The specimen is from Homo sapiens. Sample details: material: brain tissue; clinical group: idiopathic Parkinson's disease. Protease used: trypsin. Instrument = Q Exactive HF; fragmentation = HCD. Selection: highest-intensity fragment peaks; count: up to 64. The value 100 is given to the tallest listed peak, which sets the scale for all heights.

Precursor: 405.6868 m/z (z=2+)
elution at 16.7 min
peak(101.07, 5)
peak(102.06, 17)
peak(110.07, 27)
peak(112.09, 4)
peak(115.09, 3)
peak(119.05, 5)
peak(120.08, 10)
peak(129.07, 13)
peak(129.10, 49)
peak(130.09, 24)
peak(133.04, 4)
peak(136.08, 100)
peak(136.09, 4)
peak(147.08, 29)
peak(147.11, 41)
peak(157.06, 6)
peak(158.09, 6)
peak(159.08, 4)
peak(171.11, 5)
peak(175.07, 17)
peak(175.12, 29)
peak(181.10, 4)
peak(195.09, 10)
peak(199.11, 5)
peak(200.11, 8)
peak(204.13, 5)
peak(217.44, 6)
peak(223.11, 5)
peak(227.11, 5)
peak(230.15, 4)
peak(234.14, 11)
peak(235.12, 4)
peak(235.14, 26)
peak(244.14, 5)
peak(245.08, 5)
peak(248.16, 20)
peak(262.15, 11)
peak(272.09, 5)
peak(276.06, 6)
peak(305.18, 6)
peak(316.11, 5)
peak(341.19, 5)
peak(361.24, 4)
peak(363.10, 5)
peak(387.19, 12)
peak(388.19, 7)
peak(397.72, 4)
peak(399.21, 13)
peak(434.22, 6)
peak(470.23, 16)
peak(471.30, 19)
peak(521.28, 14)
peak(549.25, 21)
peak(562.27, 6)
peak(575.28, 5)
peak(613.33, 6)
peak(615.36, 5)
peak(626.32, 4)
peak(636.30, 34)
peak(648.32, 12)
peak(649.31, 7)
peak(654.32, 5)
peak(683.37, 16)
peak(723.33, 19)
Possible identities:
* SSDC[+57.0215]ITK - near certain, 99%
Theoretical neutral mass: 809.3589 Da | Precursor error: +0.2 ppm | Share of listed intensity explained: 34% | Bonds covered: 6 of 6 | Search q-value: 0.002 | From protein: Reticulon-3 (RTN3, O95197) | Protein positions: 355-361 | Organism: Homo sapiens | Observed mass: 809.359 Da
Peak assignments:
peak(101.07, 5) [?]
peak(102.06, 17) [?]
peak(110.07, 27) [?]
peak(112.09, 4) [?]
peak(115.09, 3) [?]
peak(119.05, 5) [?]
peak(120.08, 10) [?]
peak(129.07, 13) [?]
peak(129.10, 49) [y1-18]
peak(130.09, 24) [y1-17]
peak(133.04, 4) [C(cam) immonium]
peak(136.08, 100) [?]
peak(136.09, 4) [?]
peak(147.08, 29) [a2]
peak(147.11, 41) [y1]
peak(157.06, 6) [b2-18]
peak(158.09, 6) [?]
peak(159.08, 4) [?]
peak(171.11, 5) [?]
peak(175.07, 17) [b2]
peak(175.12, 29) [?]
peak(181.10, 4) [?]
peak(195.09, 10) [?]
peak(199.11, 5) [?]
peak(200.11, 8) [?]
peak(204.13, 5) [?]
peak(217.44, 6) [?]
peak(223.11, 5) [?]
peak(227.11, 5) [?]
peak(230.15, 4) [y2-18]
peak(234.14, 11) [?]
peak(235.12, 4) [?]
peak(235.14, 26) [?]
peak(244.14, 5) [?]
peak(245.08, 5) [?]
peak(248.16, 20) [y2]
peak(262.15, 11) [?]
peak(272.09, 5) [b3-18]
peak(276.06, 6) [?]
peak(305.18, 6) [?]
peak(316.11, 5) [?]
peak(341.19, 5) [?]
peak(361.24, 4) [y3]
peak(363.10, 5) [internal SDC[+57.0215]]
peak(387.19, 12) [?]
peak(388.19, 7) [?]
peak(397.72, 4) [?]
peak(399.21, 13) [?]
peak(434.22, 6) [?]
peak(470.23, 16) [?]
peak(471.30, 19) [?]
peak(521.28, 14) [y4]
peak(549.25, 21) [?]
peak(562.27, 6) [?]
peak(575.28, 5) [?]
peak(613.33, 6) [?]
peak(615.36, 5) [?]
peak(626.32, 4) [?]
peak(636.30, 34) [y5]
peak(648.32, 12) [?]
peak(649.31, 7) [?]
peak(654.32, 5) [?]
peak(683.37, 16) [?]
peak(723.33, 19) [y6]
Further peaks fit a co-eluting peptide: SRPEPSYHSR (3+, m/z 405.87): y1 175.12, b2 244.14, y2 262.15, y3 399.21, b4 470.23, y4 562.27, y5 649.31, b6 654.32